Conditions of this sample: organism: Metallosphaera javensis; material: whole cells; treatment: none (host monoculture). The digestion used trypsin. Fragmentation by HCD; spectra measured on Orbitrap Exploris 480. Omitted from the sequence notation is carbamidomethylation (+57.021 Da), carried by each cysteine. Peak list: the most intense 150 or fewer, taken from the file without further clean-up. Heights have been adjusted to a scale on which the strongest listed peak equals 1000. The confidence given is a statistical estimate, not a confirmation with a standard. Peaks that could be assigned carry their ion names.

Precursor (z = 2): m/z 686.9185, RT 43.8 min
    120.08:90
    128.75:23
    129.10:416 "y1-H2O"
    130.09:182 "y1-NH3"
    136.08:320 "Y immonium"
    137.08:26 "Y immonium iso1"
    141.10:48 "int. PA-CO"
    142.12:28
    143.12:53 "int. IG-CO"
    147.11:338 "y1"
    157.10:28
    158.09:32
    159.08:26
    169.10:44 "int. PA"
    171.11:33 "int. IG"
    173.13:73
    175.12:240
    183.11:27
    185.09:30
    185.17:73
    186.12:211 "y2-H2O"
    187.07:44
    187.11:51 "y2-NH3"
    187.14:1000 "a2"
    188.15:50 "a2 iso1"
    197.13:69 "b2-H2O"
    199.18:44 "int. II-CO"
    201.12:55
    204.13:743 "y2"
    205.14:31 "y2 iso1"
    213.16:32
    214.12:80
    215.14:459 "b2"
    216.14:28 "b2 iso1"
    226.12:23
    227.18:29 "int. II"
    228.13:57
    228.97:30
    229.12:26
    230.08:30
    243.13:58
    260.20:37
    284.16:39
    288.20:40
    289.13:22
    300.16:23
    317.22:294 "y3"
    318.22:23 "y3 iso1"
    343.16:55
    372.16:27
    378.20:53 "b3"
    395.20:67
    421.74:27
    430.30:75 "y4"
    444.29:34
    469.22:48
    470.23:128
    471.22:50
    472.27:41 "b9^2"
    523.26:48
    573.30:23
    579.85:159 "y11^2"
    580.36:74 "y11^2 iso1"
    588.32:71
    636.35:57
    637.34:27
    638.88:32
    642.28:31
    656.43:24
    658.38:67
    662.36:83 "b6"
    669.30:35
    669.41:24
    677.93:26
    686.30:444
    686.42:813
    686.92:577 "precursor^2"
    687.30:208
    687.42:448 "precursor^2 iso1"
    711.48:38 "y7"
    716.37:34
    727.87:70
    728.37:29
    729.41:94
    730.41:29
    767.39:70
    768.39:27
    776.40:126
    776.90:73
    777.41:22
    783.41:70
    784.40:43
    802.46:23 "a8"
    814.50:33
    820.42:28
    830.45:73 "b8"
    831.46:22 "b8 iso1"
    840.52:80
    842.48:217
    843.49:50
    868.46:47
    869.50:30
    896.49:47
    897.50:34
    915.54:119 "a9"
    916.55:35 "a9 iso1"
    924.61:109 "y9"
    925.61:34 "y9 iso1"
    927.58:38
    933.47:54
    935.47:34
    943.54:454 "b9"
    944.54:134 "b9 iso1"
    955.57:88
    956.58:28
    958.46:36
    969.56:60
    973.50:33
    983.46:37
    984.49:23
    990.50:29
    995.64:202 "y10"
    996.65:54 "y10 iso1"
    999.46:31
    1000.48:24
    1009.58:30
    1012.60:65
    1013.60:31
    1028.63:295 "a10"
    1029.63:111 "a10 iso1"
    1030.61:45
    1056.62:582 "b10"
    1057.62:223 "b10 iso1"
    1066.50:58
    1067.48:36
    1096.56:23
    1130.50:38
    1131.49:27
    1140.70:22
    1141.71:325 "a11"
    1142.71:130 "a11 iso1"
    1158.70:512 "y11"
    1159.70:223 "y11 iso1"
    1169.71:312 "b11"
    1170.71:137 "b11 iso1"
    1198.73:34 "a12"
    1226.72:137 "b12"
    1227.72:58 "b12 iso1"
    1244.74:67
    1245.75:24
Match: TIYAGRPAIIIGK (prob. 99%)
Elemental formula: C64H109N17O16
Theoretical neutral mass: 1371.8238 Da
Precursor mass error: -1.0 ppm
Explained intensity: 64%
Cleavages seen: 9 of 12
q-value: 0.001
Stretches of unproven order: T1-I2, G5-R6, P7-A8